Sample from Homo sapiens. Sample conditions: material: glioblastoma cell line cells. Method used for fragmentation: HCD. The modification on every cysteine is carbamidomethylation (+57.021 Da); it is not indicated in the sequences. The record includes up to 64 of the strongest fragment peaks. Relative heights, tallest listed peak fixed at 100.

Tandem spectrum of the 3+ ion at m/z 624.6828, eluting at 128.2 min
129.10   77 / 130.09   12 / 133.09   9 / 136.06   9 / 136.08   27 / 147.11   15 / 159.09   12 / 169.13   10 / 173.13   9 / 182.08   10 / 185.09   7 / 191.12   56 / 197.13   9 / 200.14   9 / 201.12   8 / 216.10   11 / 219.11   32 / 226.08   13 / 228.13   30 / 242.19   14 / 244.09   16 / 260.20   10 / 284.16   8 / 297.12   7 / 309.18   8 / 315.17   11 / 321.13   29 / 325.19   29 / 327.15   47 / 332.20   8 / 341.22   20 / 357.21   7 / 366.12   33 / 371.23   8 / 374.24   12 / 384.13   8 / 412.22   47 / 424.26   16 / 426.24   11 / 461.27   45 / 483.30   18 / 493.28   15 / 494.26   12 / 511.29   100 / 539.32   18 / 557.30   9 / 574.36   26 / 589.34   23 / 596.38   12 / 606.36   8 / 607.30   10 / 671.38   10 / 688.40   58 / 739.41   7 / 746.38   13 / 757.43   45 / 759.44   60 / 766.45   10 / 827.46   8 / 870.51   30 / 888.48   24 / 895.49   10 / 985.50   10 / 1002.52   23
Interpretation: AFLKEPALNEANLSNLK
Reliability: 0.99
Chemical formula: C84H138N22O26
Theoretical neutral mass: 1871.0153 Da
Explained intensity: 57%
Protein: Proteasome activator complex subunit 1 (PSME1, Q06323)
Species: Homo sapiens
Order not fixed by the main ion series: A1-F2, K4-E5, P6-A7
Assigned peaks: 147.11 = y1; 260.20 = y2; 374.24 = y3; 461.27 = y4; 574.36 = y5; 688.40 = y6; 759.44 = y7; 888.48 = y8; 1002.52 = y9; 827.46 = y15^2+; 219.11 = b2; 332.20 = b3; 589.34 = b5; 757.43 = b7; 870.51 = b8; 557.30 = b10^2+; 129.10 = y1-H2O; 130.09 = y1-NH3; 242.19 = y2-H2O; 357.21 = y3-NH3; 671.38 = y6-NH3; 985.50 = y9-NH3; 739.41 = b7-H2O; 191.12 = a2; 173.13 = internal-LS-CO; 200.14 = internal-LN-CO; 201.12 = internal-LS; 216.10 = internal-NE-CO; 226.08 = internal-NE-H2O; 228.13 = internal-LN; 244.09 = internal-NE; 315.17 = internal-NLS; 371.23 = internal-LKE; 426.24 = internal-KEPA